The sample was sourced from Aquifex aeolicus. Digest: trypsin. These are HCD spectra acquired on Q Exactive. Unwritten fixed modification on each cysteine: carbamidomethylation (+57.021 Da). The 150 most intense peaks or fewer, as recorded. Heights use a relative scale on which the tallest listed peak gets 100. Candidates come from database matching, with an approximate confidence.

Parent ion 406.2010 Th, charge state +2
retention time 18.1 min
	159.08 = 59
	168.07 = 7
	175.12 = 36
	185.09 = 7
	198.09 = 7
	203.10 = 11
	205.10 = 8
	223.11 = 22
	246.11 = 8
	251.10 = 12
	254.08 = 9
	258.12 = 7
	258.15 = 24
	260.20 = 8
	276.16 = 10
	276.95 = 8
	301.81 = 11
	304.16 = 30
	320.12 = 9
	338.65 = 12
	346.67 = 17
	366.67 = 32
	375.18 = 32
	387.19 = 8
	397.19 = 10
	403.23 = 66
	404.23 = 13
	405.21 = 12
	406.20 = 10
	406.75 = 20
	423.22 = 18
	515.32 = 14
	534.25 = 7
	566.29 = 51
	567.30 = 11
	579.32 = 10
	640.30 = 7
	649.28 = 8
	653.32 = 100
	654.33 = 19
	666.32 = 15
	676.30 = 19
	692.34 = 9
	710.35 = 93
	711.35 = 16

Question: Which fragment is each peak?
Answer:
175.12: y1 +R
304.16: y2 +E
403.23: y3 +V
566.29: y4 +Y
653.32: y5 +S
710.35: y6 +G
159.08: b2 +TG
246.11: b3 +S
692.34: y6-H2O
346.67: y6-H2O^2
397.19: parent-H2O^2
223.11: int(SY-CO)
251.10: int(SY)
404.23: y3 isotope
567.30: y4 isotope
711.35: y6 isotope

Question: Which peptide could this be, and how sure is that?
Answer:
1. TGSYVER: 0.99

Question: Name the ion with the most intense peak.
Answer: Assignment for m/z 653.32: y5, i.e. the last 5 residues (SYVER), charge 1+.